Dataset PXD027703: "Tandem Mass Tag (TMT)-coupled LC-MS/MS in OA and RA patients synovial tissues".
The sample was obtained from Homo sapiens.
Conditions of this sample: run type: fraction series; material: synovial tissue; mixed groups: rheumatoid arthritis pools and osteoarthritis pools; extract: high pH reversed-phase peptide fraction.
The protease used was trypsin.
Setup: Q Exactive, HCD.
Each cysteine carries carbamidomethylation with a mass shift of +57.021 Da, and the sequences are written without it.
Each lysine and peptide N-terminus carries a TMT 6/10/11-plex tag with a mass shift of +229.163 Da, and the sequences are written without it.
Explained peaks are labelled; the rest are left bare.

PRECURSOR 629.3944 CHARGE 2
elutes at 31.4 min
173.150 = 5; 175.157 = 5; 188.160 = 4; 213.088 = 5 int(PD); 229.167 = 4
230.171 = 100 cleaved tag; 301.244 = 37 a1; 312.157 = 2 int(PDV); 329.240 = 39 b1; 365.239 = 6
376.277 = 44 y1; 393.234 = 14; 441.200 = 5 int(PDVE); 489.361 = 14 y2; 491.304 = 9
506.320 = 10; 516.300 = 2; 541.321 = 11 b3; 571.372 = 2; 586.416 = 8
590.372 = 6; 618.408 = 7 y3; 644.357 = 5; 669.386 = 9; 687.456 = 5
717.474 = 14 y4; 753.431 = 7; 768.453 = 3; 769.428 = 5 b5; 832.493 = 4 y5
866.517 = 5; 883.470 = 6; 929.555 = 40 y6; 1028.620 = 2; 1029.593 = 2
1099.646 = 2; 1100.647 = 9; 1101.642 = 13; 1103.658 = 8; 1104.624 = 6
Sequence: VPDVELK - tentative; or VPDVEIK - tentative
Measured neutral mass: 1256.774 Da